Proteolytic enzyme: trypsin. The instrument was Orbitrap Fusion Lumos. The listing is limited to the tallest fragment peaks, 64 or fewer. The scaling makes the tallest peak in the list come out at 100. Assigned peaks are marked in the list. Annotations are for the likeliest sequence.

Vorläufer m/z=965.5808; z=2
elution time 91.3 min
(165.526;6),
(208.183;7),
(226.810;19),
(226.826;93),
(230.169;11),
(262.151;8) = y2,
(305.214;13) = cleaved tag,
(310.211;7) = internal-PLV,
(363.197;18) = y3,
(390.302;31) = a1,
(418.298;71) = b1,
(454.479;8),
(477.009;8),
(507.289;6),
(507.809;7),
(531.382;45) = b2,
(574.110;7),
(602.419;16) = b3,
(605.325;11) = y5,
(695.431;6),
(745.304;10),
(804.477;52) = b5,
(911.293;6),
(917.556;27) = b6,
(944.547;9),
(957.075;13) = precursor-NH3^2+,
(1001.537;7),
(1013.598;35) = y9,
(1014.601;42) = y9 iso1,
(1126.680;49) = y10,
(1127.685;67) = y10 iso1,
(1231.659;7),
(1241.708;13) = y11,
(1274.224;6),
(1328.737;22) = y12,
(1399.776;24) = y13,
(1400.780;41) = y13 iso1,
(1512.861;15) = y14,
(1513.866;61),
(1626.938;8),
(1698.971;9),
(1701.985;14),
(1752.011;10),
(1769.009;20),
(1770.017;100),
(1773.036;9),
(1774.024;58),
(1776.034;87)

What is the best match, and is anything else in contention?
#1 [+304.2071]-LLASDIPLVVIETSR (prob. 99%)

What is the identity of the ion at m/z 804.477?
For m/z 804.477, the assignment is b5: the first 5 residues (LLASD), charge 1+.

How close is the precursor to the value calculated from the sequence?
Calculated m/z: 965.5808; error: 0.0 ppm.

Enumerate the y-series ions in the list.
y2, y3, y5, y9, y10, y11, y12, y13 and y14.

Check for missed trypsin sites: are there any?
No site was missed.